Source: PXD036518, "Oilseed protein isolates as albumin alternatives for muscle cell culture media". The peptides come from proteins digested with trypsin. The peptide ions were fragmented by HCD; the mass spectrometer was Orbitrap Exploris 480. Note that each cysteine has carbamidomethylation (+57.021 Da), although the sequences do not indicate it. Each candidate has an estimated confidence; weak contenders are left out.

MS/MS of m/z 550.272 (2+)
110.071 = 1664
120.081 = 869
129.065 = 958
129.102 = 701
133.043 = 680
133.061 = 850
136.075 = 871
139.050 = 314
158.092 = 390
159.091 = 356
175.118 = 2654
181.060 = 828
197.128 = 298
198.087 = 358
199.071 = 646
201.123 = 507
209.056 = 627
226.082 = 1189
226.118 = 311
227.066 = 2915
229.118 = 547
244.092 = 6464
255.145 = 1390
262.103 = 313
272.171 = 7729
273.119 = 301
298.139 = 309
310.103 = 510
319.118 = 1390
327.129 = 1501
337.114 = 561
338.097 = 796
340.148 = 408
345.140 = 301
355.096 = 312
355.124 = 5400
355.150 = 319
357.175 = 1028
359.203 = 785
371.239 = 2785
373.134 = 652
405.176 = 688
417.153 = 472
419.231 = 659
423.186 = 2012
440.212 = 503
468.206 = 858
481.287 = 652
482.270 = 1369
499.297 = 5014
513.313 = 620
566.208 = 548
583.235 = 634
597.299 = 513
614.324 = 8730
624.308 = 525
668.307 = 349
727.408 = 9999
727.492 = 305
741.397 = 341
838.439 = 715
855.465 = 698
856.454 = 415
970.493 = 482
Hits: {"ENQ(deam)LDQVPR": "probable"}
Theoretical neutral mass: 1098.5306 Da
Bond coverage: 8 of 8
Neutral mass: 1098.529 Da
Residues whose order the peaks leave open: none
Peak labels:
* 175.118 = y1
* 272.171 = y2
* 371.239 = y3
* 499.297 = y4
* 614.324 = y5
* 727.408 = y6
* 856.454 = y7
* 970.493 = y8
* 244.092 = b2
* 373.134 = b3
* 158.092 = y1-NH3
* 255.145 = y2-NH3
* 481.287 = y4-H2O
* 482.270 = y4-NH3
* 597.299 = y5-NH3
* 838.439 = y7-H2O
* 226.082 = b2-H2O
* 227.066 = b2-NH3
* 355.124 = b3-H2O
* 468.206 = b4-H2O
* 583.235 = b5-H2O
* 345.140 = a3
* 197.128 = internal VP
* 201.123 = internal LD-CO
* 229.118 = internal LD
* 357.175 = internal NQ(deam)L
* 440.212 = internal DQVP